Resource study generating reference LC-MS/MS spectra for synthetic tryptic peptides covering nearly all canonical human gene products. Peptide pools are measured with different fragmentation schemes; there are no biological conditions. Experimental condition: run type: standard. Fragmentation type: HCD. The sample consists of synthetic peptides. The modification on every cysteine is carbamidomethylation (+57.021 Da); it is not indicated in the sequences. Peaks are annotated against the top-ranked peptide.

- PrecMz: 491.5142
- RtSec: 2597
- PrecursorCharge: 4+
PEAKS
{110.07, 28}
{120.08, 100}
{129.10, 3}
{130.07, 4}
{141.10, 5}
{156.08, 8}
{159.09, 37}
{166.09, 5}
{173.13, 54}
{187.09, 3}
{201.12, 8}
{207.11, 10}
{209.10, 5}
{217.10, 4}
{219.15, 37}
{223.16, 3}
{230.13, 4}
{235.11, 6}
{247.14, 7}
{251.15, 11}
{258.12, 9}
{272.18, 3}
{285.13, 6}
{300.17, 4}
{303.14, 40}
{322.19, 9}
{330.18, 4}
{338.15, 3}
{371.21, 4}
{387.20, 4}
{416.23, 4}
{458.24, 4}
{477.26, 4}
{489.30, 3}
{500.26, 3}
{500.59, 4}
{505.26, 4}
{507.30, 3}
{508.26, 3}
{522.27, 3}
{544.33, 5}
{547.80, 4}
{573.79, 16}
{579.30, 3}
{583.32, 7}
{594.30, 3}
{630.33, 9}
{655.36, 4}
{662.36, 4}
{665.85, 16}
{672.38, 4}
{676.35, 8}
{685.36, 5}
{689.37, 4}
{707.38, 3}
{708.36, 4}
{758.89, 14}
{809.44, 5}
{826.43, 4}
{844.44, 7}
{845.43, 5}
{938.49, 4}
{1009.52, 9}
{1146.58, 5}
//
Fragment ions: imm F at 120.08, int SL-CO at 173.13, y(2) at 303.14, a(2) at 219.15, imm W at 159.09, imm H at 110.07, y(9)²⁺ at 573.79, y(11)²⁺ at 665.85, y(12)²⁺ at 758.89, int LH at 251.15, int FS-CO at 207.11, y(10)²⁺ at 630.33, int WA at 258.12, y(8) at 1009.52, int ALH at 322.19, int SL at 201.12, b(2) at 247.14, int FS at 235.11, y(2)-H2O at 285.13, y(4) at 544.33, int HA at 209.10, y(1) at 166.09, y(6) at 809.44, y(9) at 1146.58, int LWA at 371.21, y(3) at 416.23, int WA-CO at 230.13, int SLW at 387.20, y(5) at 672.38, y(8)²⁺ at 505.26, y(7) at 938.49, y(5)-NH3 at 655.36, int LW at 300.17, int SLWA at 458.24, int FS-H2O at 217.10, int HQKI at 507.30, int WALH at 508.26, int LW-CO at 272.18, int LH-CO at 223.16, int HAE at 338.15
Match: VFSLWALHAEHQKIHF - 99%
Modifications: none
Elemental formula: C95H135N25O21
Monoisotopic mass: 1962.0264 Da
Order not shown by the fragments: V1-F2, S3-L4